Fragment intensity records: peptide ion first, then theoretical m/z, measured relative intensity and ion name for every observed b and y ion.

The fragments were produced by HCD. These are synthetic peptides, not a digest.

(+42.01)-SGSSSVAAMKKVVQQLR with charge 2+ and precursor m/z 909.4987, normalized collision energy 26
175.119 39 y1
274.103 32 b3
288.203 18 y2
448.167 21 b5
544.320 37 y4
547.236 19 b6
600.866 28 y10^2
618.273 51 b7
636.384 43 y11^2
643.389 28 y5
689.310 39 b8
729.435 18 y13^2
742.457 57 y6
772.951 22 y14^2
870.552 100 y7
998.647 65 y8
1129.687 42 y9
1175.609 27 b12
1200.724 71 y10
1271.762 86 y11

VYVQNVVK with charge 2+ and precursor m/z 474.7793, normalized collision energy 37
147.113 21 y1
246.181 32 y2
263.139 51 b2
345.250 19 y3
362.207 2 b3
459.293 43 y4
587.351 40 y5
604.309 19 b5
686.420 100 y6
849.483 36 y7

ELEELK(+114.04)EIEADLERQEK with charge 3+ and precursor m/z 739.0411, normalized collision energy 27
147.113 11 y1
243.134 23 b2
372.177 19 b3
401.725 8 y6^2
494.757 13 y8^2
559.278 14 y9^2
614.303 9 b5
615.820 15 y10^2
680.341 40 y11^2
689.358 11 y5
801.410 59 y12^2
856.441 8 b6
857.952 47 y13^2
917.469 9 y7
922.473 75 y14^2
970.484 6 b15^2
986.995 100 y15^2
988.506 8 y8
1043.537 5 y16^2
1117.548 7 y9

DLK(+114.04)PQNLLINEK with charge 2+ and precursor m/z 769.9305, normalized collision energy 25
229.118 1 b2
276.155 1 y2
390.198 6 y3
471.256 68 b3
503.282 4 y4
534.806 2 y9^2
616.366 3 y5
655.875 27 y10^2
712.417 2 y11^2
729.451 1 y6
843.493 2 y7
923.495 2 b7
971.552 2 y8
1036.579 2 b8
1068.605 100 y9
1149.663 2 b9
1310.743 1 y10